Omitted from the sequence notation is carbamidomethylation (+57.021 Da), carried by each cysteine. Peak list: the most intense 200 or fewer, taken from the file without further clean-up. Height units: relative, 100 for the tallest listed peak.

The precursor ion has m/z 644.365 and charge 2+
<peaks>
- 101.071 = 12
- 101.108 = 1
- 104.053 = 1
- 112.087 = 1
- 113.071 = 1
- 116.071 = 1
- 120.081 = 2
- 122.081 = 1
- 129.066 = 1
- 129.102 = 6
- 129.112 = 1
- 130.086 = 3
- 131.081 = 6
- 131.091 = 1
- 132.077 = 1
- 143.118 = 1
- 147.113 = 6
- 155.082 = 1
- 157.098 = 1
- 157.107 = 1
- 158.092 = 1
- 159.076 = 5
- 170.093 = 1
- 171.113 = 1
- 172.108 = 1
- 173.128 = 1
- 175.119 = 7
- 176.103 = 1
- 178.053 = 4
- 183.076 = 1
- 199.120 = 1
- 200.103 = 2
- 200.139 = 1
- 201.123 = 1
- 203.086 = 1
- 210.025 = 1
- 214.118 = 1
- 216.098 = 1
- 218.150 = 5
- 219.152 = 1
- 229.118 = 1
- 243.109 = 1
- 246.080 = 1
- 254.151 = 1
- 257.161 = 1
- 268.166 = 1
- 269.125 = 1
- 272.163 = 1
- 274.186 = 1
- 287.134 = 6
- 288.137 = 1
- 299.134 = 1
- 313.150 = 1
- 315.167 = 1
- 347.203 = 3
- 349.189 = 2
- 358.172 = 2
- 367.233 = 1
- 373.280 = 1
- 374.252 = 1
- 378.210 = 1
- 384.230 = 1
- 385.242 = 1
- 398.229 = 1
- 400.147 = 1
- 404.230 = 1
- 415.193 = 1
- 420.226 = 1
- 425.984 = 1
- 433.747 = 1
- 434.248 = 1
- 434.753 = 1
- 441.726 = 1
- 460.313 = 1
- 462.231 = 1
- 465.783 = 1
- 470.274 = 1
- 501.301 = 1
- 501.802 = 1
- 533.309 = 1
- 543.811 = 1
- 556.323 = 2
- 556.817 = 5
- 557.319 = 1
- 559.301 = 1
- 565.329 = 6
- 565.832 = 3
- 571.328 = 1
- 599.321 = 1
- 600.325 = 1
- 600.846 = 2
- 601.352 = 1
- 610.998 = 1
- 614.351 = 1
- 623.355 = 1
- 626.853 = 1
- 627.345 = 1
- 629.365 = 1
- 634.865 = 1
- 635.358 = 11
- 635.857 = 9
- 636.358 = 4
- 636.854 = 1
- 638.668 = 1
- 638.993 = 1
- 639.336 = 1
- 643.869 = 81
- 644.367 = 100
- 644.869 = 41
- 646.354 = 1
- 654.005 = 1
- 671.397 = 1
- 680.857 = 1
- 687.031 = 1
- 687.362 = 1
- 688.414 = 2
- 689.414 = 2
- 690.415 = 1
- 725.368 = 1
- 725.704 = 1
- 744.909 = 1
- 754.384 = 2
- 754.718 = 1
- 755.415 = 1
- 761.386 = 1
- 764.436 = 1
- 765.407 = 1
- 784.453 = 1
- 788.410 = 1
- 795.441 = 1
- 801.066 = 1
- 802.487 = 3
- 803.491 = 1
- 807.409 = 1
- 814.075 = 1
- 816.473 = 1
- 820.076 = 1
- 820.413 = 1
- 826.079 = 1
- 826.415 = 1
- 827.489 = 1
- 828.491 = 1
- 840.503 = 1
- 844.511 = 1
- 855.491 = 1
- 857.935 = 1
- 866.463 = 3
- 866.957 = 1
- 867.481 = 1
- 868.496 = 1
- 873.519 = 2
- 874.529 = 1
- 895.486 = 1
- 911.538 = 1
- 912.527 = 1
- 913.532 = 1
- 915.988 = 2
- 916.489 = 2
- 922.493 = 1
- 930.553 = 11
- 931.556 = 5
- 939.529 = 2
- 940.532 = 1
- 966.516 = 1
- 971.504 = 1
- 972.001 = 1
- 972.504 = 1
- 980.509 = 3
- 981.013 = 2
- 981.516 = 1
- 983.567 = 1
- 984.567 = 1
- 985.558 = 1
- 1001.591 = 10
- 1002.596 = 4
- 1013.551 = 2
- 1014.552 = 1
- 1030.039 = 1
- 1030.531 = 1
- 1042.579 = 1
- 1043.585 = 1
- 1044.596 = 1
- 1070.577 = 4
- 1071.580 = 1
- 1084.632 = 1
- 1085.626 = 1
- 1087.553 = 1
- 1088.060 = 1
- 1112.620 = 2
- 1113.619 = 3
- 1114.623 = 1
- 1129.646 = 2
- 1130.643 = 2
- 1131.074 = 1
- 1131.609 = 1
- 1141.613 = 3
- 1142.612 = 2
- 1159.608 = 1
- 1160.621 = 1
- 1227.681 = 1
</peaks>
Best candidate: SAQAGAIRLAMAK (0.99)
PTMs: none
Formula: C54H98N18O16S
Monoisotopic mass: 1286.7129 Da
Share of listed intensity explained: 61%
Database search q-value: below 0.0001
From protein: Small ribosomal subunit protein uS9m (MRPS9, P82933)
Order not fixed by the main ion series: A6-I7
Fragment assignments:
  101.071 immonium Q
  101.108 immonium K
  104.053 immonium M
  112.087 immonium R-NH3
  129.066 AG internal
  129.102 y1-H2O
  129.112 immonium R
  130.086 y1-NH3
  131.081 a2
  131.091 y1-NH3 iso1
  147.113 y1
  159.076 b2
  172.108 AQ-CO internal
  200.103 AQ internal
  200.139 y2-H2O
  201.123 y2-NH3
  203.086 AM internal
  218.150 y2
  219.152 y2 iso1
  269.125 b3-H2O
  287.134 b3
  288.137 b3 iso1
  349.189 y3
  358.172 b4
  378.210 b8++
  415.193 b5
  420.226 y4
  465.783 y9++
  470.274 b10++
  501.301 y10++
  501.802 y10++ iso1
  533.309 y5
  556.817 y11-NH3++
  557.319 y11-NH3++ iso1
  565.329 y11++
  565.832 y11++ iso1
  600.846 y12++
  601.352 y12++ iso1
  635.358 precursor-H2O++
  635.857 precursor-H2O++ iso1
  636.358 precursor-H2O++ iso2
  636.854 precursor-H2O++ iso3
  644.367 precursor++
  644.869 precursor++ iso1
  689.414 y6
  690.415 y6 iso1
  755.415 b8
  840.503 a9
  868.496 b9
  911.538 a10
  913.532 y9-NH3
  930.553 y9
  931.556 y9 iso1
  939.529 b10
  940.532 b10 iso1
  984.567 y10-NH3
  1001.591 y10
  1002.596 y10 iso1
  1042.579 a11
  1070.577 b11
  1071.580 b11 iso1
  1112.620 y11-NH3
  1113.619 a12
  1114.623 a12 iso1
  1129.646 y11
  1130.643 y11 iso1
  1141.613 b12
  1142.612 b12 iso1
Apparently also in the isolation window: RSINQPVAFVR (2+, m/z 643.87): y1 175.119, y2 274.186, b5 599.321, y6 688.414, b7 795.441, y7 816.473, b9 1013.551

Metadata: Organisms in this study: Homo sapiens and Mus musculus. The sample was digested using trypsin. Acquisition instrument: Q Exactive.